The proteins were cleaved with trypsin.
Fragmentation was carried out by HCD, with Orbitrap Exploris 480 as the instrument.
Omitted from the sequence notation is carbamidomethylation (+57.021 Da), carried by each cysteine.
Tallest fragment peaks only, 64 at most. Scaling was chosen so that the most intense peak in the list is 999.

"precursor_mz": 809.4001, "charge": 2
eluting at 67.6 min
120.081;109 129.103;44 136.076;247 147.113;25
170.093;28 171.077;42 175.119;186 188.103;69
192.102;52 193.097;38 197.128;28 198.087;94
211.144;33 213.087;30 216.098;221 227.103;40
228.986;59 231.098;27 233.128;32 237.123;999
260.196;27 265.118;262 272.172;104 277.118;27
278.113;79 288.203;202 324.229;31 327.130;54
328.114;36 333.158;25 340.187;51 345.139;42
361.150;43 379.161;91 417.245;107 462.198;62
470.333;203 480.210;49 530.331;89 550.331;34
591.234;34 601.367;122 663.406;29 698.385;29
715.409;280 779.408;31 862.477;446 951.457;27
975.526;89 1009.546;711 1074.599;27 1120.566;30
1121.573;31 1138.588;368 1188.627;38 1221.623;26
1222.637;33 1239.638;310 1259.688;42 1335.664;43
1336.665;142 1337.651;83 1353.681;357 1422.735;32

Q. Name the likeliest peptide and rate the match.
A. TYNTEFFNALELR
Certainty: near certain, 99%

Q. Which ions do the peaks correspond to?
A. y1 +R 175.119, y2 +L 288.203, y3 +E 417.245, y4 +L 530.331, y5 +A 601.367, y6 +N 715.409, y7 +F 862.477, y8 +F 1009.546, y9 +E 1138.588, y10 +T 1239.638, y11 +N 1353.681, b2 +TY 265.118, b3 +N 379.161, b4 +T 480.210, y6-NH3 698.385, y10-H2O 1221.623, y11-H2O 1335.664, y11-NH3 1336.665, b3-H2O 361.150, b4-H2O 462.198, a2 237.123, internal NT-CO 188.103, internal NT-H2O 198.087, internal TE-H2O 213.087, internal NT 216.098, internal TE 231.098, internal EF 277.118, internal YN 278.113, internal NTE-H2O 327.130, internal FNA 333.158, internal NTE 345.139, imm(F) 120.081, imm(Y) 136.076, y10-H2O M+1 1222.637

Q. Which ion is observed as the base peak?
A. Assignment for m/z 237.123: a2, i.e. the first 2 residues (TY), charge 1+, minus CO.

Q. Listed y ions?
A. y1, y2, y3, y4, y5, y6, y7, y8, y9, y10 and y11.

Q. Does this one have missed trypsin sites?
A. No missed cleavages.

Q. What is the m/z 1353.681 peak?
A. The m/z 1353.681 peak is y11, meaning the last 11 residues (NTEFFNALELR), charge 1+.